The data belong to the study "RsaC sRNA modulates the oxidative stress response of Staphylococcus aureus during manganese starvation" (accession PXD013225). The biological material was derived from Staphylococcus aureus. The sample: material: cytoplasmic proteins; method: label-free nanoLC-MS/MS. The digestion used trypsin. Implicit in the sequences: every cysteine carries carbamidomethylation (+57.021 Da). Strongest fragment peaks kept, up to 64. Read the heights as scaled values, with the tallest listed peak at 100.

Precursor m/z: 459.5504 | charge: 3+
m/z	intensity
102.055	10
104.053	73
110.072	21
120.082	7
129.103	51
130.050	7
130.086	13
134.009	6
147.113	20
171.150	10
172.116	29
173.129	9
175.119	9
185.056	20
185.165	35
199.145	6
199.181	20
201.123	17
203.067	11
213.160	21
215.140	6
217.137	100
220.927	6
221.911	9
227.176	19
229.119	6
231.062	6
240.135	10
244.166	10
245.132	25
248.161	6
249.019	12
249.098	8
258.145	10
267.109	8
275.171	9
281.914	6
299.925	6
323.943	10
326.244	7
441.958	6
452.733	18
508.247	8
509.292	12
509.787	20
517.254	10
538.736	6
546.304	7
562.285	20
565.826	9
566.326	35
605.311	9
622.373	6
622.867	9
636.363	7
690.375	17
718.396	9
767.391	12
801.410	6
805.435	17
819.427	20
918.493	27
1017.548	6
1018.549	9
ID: DDIEHMSSLTTK
Conf.: secure, 99%
Could also be: none in contention
PTMs: none
Error: +0.3 ppm
Protein: Bifunctional protein PyrR (pyrR, P65943)
Organism: Staphylococcus aureus
Order not shown by the fragments: S7-T10
Marked peaks: imm M (104.053), y1-H2O (129.103), imm H (110.072), y1 (147.113), y8²⁺ (452.733), y1-NH3 (130.086), y7 (767.391), a2 (203.067), y9²⁺ (517.254), imm E (102.055), y9-H2O²⁺ (508.247), y6 (636.363), b2 (231.062), y2 (248.161)
Probably co-isolated: MLLVVEKGTEQK (3+, m/z 458.93): b2 (245.132), y2 (275.171), y5 (562.285), y6 (690.375), y7 (819.427), y8 (918.493)